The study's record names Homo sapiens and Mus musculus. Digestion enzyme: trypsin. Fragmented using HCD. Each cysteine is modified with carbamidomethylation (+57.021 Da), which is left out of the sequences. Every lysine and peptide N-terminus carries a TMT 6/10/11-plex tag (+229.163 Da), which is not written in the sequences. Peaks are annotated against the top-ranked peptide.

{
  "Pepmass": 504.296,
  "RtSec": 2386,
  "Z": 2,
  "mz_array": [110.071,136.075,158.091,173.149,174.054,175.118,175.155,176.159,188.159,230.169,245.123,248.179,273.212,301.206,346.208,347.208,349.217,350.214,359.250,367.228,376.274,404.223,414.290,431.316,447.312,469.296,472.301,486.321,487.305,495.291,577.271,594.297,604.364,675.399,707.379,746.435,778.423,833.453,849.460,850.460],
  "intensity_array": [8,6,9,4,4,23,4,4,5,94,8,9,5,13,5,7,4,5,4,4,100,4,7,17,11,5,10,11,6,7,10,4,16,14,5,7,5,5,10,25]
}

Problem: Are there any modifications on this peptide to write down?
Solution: Yes, as follows: oxidation to kynurenine on W3.

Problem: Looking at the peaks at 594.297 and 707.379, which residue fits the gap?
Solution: The interval measures 113.082 and matches leucine or isoleucine (L/I), residue mass 113.084.

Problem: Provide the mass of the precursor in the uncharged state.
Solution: Evaluating 2 × (m/z − 1.00728) gives 1006.577 Da.

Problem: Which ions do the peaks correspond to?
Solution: {"y1-NH3": 158.091, "y1": 175.118, "intact tag": 230.169, "y2-NH3": 245.123, "a1": 273.212, "b1": 301.206, "y4": 404.223, "b2": 414.290, "precursor-H2O++": 495.291, "y5-NH3": 577.271, "y5": 594.297, "b3": 604.364, "b4": 675.399, "y6": 707.379, "b5": 746.435}

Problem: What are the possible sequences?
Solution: ALW[Trp->Kynurenin]AASR
Chance of being right: 0.90

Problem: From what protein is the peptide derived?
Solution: Importin-9 (IPO9, Q96P70, Homo sapiens), residues 498 to 504 (shared; other genes: 1).

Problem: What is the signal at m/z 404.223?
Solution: The ion at m/z 404.223 is y4, corresponding to the last 4 residues (AASR), charge 1+.

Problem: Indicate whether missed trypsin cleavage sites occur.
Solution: No site was missed.